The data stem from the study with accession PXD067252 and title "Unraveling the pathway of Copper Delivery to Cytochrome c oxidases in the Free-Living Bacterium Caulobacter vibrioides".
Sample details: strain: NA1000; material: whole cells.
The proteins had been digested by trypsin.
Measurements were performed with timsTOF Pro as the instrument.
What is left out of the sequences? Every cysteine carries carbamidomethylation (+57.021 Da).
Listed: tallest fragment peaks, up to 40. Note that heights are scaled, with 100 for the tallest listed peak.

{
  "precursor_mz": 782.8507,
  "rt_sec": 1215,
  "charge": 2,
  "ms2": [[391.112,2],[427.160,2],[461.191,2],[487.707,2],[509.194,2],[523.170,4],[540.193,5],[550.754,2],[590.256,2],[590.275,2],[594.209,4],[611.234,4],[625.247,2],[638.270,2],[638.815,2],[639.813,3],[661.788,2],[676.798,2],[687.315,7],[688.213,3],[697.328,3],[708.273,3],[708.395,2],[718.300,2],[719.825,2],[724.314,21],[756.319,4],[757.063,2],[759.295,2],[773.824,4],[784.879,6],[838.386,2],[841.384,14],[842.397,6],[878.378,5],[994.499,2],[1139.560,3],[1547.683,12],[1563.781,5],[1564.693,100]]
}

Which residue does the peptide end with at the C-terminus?
The residue is lysine (K).

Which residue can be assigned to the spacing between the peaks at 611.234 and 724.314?
Taking the difference yields 113.080, in agreement with leucine or isoleucine (L/I), residue mass 113.084.

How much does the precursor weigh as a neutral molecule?
The neutral mass is 1563.687 Da, from (m/z − 1.00728) × 2.

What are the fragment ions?
y5 590.256, y6 687.315, y8 841.384, y11 1139.560, y12²⁺ 638.815, b4 540.193, b5 611.234, b6 724.314, b8 878.378, b4-NH3 523.170, b5-NH3 594.209, precursor 1564.693

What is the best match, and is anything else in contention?
CQHNALPGPPCDAK (confidence 0.99)

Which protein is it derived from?
Cytochrome c family protein (CCNA_00593, A0A0H3C5U3), residues 364 to 377.

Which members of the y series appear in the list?
y5, y6, y8, y11 and y12.

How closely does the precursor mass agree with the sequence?
Compared with the calculated m/z (782.8534), the error amounts to -3.4 ppm.